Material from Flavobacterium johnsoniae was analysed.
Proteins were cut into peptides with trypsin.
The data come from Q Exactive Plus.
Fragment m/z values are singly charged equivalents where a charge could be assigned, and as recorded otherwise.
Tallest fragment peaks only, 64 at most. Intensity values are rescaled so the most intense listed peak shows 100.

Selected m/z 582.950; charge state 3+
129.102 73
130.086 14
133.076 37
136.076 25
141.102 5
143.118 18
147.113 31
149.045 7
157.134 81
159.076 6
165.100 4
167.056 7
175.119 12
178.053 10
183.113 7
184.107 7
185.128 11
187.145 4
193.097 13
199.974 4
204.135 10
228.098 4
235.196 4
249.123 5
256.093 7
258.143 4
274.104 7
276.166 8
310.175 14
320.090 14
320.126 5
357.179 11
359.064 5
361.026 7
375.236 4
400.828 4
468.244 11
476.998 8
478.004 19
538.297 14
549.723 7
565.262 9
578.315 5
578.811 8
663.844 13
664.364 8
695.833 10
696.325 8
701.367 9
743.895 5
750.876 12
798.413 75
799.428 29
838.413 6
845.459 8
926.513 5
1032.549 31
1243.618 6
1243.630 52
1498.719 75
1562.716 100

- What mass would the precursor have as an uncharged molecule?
  A neutral mass of 1745.828 Da follows from (m/z − 1.00728) × 3.

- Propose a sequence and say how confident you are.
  {"ALD(+57.02)M(+15.99)STEKPYYVTR": "85%"}

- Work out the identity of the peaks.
    136.076 immonium Y
  157.134 a_2
  175.119 y_1
  185.128 b_2
  258.143 internal EK
  276.166 y_2
  320.090 internal D(+57.02)M(+15.99)
  357.179 b_3
  375.236 y_3
  538.297 y_4
  578.811 y_9++
  695.833 y_11++
  701.367 y_5
  798.413 y_6
  838.413 y_13++
  926.513 y_7
  1243.630 y_10
  1498.719 y_12-CH4SO
  1562.716 y_12

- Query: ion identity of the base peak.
  m/z 1562.716 represents y_12, namely the last 12 residues (DMSTEKPYYVTR), charge 1+.